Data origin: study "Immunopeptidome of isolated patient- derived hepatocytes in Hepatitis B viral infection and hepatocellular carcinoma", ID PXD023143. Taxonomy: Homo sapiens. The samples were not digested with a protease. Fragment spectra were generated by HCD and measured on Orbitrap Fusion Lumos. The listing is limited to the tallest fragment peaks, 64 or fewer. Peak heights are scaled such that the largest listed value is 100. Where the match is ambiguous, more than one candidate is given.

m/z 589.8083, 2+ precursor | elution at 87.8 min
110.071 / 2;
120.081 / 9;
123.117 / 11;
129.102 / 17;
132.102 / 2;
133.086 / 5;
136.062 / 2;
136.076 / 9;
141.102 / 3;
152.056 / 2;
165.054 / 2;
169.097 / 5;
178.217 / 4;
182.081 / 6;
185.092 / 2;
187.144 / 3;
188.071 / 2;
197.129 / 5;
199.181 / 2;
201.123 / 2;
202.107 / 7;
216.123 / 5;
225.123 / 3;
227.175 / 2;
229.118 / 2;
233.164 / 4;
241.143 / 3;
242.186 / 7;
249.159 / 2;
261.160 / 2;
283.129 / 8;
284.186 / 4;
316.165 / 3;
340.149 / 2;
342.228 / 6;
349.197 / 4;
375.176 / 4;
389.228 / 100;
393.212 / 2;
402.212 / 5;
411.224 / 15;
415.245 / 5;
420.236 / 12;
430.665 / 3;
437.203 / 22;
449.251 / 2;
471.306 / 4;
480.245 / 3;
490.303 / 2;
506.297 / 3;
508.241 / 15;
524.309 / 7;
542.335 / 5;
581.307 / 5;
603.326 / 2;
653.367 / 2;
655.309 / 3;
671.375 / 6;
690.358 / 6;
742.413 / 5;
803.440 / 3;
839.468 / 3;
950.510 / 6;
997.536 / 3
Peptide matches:
1. (-17.03)-QLDPAFIKTY (0.99)
Formula: C57H83N11O16
Mass error: +0.1 ppm
Matched intensity: 36%
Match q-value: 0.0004
Fragment ions:
mz,ion
120.081,imm(F)
136.076,imm(Y)
182.081,y1
197.129,a2
225.123,b2
283.129,y2
316.165,int(PAF)
340.149,b3
393.212,y3-H2O
411.224,y3
420.236,y7²⁺
437.203,b4
480.245,a5
490.303,int(FIKT)
506.297,y4-H2O
508.241,b5
524.309,y4
653.367,y5-H2O
655.309,b6
671.375,y5
742.413,y6
839.468,y7
997.536,b9